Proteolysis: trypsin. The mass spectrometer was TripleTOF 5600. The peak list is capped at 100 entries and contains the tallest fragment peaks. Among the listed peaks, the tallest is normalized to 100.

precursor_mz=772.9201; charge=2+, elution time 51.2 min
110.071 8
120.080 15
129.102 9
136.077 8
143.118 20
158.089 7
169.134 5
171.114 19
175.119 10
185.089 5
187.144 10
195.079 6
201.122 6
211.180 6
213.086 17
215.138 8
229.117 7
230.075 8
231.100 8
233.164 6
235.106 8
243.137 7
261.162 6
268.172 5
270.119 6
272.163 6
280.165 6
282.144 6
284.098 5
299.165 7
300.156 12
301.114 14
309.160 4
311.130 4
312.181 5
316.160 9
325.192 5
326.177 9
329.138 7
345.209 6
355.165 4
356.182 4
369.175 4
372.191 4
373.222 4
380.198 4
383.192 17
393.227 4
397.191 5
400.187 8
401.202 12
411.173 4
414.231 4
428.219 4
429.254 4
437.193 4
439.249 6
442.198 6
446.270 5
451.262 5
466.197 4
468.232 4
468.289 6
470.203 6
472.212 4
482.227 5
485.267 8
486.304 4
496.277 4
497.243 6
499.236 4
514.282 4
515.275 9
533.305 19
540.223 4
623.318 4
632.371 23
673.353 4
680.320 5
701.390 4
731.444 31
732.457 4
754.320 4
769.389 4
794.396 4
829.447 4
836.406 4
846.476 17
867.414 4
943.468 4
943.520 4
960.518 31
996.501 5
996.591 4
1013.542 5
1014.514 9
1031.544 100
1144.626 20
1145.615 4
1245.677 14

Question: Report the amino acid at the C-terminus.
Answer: The residue is arginine (R).

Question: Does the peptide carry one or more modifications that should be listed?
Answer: The answer is no.

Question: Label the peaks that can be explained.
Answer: 175.119 y1+ +R | 446.270 y4+ +LAS | 533.305 y5+ +S | 632.371 y6+ +V | 731.444 y7+ +V | 846.476 y8+ +D | 960.518 y9+ +N | 1031.544 y10+ +A | 1144.626 y11+ +I | 1245.677 y12+ +T | 171.114 b2+ +GL | 300.156 b3+ +E | 401.202 b4+ +T | 514.282 b5+ +I | 158.089 y1-NH3+ | 316.160 y3-NH3+ | 429.254 y4-NH3+ | 829.447 y8-NH3+ | 943.468 y9-NH3+ | 1013.542 y10-H2O+ | 1014.514 y10-NH3+ | 282.144 b3-H2O+ | 383.192 b4-H2O+ | 496.277 b5-H2O+ | 143.118 a2+ | 272.163 a3+ | 187.144 internal TI-CO | 201.122 internal SL | 213.086 internal ET-H2O | 215.138 internal TI | 230.075 internal ND | 231.100 internal ET | 301.114 internal AND

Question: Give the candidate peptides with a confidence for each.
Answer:
* GLETIANDVVSLASR [secure]

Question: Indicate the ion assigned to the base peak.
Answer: m/z 1031.544 represents y10+, namely the last 10 residues (ANDVVSLASR), charge 1+.

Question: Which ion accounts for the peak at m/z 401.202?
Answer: m/z 401.202 is assigned as b4+, that is, the first 4 residues (GLET), charge 1+.

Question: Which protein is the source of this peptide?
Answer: Acetyltransferase component of pyruvate dehydrogenase complex (DLAT, A0A5F9C6Y0), residues 532 to 546.

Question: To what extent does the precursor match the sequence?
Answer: Computed m/z 772.9176, giving +3.3 ppm error.